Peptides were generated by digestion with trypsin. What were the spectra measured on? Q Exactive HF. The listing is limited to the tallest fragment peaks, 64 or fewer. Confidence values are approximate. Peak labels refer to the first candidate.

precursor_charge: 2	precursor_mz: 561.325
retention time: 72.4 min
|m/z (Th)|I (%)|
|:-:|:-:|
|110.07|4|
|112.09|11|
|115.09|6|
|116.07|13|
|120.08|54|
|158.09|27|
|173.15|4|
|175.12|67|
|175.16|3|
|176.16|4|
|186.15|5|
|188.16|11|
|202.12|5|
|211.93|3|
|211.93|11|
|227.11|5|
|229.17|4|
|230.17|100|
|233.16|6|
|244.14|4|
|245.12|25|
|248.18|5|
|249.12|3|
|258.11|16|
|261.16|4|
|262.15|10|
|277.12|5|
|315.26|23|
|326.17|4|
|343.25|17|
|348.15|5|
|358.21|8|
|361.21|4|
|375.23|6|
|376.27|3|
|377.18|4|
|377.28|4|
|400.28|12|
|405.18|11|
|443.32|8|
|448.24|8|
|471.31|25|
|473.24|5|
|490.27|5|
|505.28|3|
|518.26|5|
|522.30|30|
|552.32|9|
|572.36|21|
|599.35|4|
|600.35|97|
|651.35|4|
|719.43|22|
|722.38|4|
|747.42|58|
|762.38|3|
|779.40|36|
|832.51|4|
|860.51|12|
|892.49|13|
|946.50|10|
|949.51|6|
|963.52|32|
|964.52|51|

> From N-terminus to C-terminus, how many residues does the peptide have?
8 amino acid residues.

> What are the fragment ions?
imm. R-NH3 112.09
imm. F 120.08
y(1)-NH3 158.09
y(1) 175.12
tag ion 230.17
FL-CO internal 233.16
y(2)-H2O 244.14
y(2)-NH3 245.12
EF-CO internal 249.12
GAE internal 258.11
FL internal 261.16
y(2) 262.15
EF internal 277.12
a(1) 315.26
b(1) 343.25
AEF internal 348.15
y(3)-NH3 358.21
y(3) 375.23
b(2) 400.28
GAEF internal 405.18
a(3) 443.32
b(3) 471.31
y(4)-NH3 505.28
y(4) 522.30
parent-H2O++ 552.32
a(4) 572.36
b(4) 600.35
y(5) 651.35
a(5) 719.43
y(6) 722.38
b(5) 747.42
y(7)-NH3 762.38
y(7) 779.40
a(6) 832.51
b(6) 860.51

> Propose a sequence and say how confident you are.
[+229.1629]-IGAEFLSR
Certainty: 0.99

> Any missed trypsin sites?
No site was missed.

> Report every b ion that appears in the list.
b1, b2, b3, b4, b5 and b6.